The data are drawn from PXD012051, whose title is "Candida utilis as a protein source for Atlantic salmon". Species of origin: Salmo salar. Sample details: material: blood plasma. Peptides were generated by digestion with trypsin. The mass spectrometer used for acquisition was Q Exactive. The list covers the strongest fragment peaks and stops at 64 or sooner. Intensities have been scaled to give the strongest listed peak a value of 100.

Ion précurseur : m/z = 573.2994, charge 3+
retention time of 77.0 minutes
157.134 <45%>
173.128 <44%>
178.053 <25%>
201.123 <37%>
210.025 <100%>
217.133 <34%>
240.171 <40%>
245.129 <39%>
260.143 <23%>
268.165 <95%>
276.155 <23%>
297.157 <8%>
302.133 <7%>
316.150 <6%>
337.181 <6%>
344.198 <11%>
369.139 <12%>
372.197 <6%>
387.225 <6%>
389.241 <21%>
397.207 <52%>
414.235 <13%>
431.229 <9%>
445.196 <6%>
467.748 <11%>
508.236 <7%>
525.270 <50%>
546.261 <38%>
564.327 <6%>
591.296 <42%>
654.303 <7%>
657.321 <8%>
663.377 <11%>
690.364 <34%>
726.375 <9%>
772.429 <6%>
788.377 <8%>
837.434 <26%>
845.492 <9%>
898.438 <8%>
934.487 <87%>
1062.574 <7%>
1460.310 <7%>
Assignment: [Delta:H(2)C(2)]-IQEQMKPFVSDIEK (good, 90%)
Calculated mass: 1716.8757 Da | Mass error: +0.4 ppm | Cleavages seen: 10 of 13 | From protein: Type-4 ice-structuring protein LS-12 (AFP4, B5XDA4) | Location: 79-92
Peak annotations: 217.13 [int(PF-CO)]; 240.17 [a2]; 245.13 [int(PF)]; 260.14 [int(MK)]; 268.17 [b2]; 276.16 [y2]; 302.13 [int(VSD)]; 316.15 [int(SDI)]; 344.20 [int(PFV)]; 389.24 [y3]; 397.21 [b3]; 431.23 [int(PFVS)]; 467.75 [y8^2]; 508.24 [b4-NH3]; 525.27 [b4]; 591.30 [y5]; 690.36 [y6]; 837.43 [y7]; 934.49 [y8]; 1062.57 [y9]